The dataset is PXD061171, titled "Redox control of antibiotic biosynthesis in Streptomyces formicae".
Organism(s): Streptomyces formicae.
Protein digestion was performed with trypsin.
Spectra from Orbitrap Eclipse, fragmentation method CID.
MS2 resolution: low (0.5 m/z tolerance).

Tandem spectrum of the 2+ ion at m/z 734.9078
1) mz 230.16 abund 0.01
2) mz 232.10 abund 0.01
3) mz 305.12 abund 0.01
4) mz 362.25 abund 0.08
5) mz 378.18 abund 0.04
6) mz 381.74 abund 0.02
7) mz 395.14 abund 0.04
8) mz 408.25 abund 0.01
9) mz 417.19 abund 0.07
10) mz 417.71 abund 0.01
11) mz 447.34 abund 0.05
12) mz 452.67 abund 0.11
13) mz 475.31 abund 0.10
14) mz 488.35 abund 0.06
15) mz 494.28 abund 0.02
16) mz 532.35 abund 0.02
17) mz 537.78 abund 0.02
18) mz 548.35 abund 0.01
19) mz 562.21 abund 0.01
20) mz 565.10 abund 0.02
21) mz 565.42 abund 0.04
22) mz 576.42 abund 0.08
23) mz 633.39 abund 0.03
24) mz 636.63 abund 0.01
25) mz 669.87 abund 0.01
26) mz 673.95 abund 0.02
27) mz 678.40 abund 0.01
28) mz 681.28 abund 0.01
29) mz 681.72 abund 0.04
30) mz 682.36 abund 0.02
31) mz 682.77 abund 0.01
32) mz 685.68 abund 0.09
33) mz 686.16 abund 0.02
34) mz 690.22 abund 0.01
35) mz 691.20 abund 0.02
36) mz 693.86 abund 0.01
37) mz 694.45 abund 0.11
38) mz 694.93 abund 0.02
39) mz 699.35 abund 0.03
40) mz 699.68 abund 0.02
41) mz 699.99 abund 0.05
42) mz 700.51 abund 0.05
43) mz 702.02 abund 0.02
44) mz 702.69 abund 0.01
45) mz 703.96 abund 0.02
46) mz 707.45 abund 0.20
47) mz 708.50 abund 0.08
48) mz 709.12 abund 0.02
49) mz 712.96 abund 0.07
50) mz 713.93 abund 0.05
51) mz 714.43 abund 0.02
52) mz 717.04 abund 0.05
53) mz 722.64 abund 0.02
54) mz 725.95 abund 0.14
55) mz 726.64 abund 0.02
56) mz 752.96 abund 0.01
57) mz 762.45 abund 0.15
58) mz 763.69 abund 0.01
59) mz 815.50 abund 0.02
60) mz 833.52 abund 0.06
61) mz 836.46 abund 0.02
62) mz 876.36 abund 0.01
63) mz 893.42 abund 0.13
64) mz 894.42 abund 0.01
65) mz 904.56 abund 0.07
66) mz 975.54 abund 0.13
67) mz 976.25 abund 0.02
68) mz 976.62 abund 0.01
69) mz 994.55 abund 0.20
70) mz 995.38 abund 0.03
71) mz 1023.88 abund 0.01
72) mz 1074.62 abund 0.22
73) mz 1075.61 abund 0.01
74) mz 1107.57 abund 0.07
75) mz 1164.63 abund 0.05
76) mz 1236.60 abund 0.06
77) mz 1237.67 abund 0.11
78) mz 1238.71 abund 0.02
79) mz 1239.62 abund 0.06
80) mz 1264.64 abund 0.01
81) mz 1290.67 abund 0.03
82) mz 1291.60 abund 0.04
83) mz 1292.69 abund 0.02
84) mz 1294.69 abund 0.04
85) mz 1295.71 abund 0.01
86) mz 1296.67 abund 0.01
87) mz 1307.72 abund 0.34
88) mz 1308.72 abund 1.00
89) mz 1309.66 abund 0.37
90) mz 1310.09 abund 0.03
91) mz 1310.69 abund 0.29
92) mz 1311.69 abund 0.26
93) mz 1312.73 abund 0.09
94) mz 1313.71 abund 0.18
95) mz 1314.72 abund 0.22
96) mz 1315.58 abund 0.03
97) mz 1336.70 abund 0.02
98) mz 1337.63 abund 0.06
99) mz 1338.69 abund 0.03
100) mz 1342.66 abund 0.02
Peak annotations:
395.14 y3 +YGR
494.28 y4 +V
565.42 y5 +A
707.45 y7 +AA
836.46 y8 +E
893.42 y9 +G
994.55 y10 +T
1107.57 y11 +L
362.25 b1 +(+304.21)-G
475.31 b2 +L
576.42 b3 +T
633.39 b4 +G
762.45 b5 +E
833.52 b6 +A
904.56 b7 +A
975.54 b8 +A
1074.62 b9 +V
1237.67 b10 +Y
1294.69 b11 +G
378.18 y3-NH3
447.34 a2
725.95 parent-H2O++
708.50 y7 13C
894.42 y9 13C
995.38 y10 13C
1075.61 b9 13C
1238.71 b10 13C
1295.71 b11 13C
Top hit: (+304.21)-GLTGEAAAVYGR - very strong
Mods: a TMTpro tag on the N-terminus; Molecular formula: C58[13C]7H106N16[15N]2O20; Calculated mass: 1467.8006 Da; Intensity explained: 32%; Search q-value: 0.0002; Protein match: Nitrate/nitrite transporter (KY5_3115c, A0A291Q9I2); Species: Streptomyces formicae